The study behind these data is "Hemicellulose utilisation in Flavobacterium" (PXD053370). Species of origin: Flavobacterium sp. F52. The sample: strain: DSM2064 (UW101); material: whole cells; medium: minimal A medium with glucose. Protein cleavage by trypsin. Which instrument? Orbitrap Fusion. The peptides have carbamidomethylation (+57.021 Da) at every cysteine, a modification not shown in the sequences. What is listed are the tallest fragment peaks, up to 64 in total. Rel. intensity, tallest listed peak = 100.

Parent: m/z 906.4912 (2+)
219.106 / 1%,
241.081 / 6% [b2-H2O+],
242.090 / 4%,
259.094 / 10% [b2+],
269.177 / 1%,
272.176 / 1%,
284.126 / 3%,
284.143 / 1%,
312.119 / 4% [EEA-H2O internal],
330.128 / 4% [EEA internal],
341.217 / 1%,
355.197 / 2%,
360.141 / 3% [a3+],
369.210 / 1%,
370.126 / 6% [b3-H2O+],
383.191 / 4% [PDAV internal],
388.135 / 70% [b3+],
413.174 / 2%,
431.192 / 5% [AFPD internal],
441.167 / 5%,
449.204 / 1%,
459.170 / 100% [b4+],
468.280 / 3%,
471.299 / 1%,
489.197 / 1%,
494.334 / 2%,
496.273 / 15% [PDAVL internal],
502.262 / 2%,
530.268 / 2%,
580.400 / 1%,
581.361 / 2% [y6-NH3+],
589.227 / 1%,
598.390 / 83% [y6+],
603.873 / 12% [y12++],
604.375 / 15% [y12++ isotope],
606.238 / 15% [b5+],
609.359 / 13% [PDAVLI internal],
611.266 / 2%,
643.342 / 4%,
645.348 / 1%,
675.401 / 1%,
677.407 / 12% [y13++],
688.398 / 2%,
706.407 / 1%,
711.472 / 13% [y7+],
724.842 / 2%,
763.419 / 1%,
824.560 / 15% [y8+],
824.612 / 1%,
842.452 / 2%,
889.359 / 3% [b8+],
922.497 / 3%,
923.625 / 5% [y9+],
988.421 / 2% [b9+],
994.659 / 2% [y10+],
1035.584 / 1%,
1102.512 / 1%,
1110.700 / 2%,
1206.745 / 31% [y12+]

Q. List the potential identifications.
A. (+42.01)-SEEAFPDAVLIPLGIAK
Chance of being right: 0.99

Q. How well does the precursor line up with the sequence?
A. The m/z calculates to 906.4931, so the error is -2.1 ppm.

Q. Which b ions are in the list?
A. b2, b3, b4, b5, b8 and b9.

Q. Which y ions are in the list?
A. y6, y7, y8, y9, y10, y12 and y13.